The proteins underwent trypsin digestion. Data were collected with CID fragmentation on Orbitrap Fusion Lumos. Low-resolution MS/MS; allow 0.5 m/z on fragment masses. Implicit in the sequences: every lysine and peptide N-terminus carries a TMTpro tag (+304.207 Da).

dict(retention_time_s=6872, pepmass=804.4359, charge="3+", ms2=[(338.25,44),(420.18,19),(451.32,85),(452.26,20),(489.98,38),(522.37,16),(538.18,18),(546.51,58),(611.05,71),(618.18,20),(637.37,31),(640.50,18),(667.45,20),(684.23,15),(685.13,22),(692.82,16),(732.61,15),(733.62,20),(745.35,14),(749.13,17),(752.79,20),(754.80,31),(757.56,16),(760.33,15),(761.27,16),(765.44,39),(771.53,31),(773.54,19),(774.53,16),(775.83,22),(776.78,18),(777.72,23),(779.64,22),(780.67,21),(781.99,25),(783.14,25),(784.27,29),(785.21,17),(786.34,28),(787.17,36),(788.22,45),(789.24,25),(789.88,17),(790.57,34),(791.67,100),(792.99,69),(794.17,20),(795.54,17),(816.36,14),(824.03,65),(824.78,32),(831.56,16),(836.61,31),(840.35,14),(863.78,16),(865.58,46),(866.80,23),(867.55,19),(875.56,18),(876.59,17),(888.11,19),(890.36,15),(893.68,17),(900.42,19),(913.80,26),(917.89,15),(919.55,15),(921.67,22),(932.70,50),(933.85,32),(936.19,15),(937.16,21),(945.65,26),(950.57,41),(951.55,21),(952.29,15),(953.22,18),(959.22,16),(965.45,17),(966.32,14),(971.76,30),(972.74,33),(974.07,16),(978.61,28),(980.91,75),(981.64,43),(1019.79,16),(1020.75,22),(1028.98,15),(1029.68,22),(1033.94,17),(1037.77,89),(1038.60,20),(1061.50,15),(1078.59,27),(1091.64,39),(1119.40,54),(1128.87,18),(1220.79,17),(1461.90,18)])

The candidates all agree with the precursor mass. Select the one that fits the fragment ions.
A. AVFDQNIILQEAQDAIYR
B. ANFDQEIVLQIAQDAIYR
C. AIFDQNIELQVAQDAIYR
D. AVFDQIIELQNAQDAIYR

AVFDQIIELQNAQDAIYR, listed as D. Matches (b and y ions) = 9 for A, 9 for B, 7 for C and 14 for D.

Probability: 99%
Fragment assignments: y2+ (338.25), y3+ (451.32), y3+ isotope (452.26), y4+ (522.37), y5+ (637.37), b9++ (667.45), y6+ (765.44), b11-H2O++ (779.64), b12++ (824.03), y7+ (836.61), b5+ (865.58), b13++ (888.11), b14++ (945.65), y8+ (950.57), y8+ isotope (951.55), b6+ (978.61), b15++ (980.91), b16++ (1037.77), y9+ (1078.59), b7+ (1091.64), b17++ (1119.40), b8+ (1220.79), b10+ (1461.90)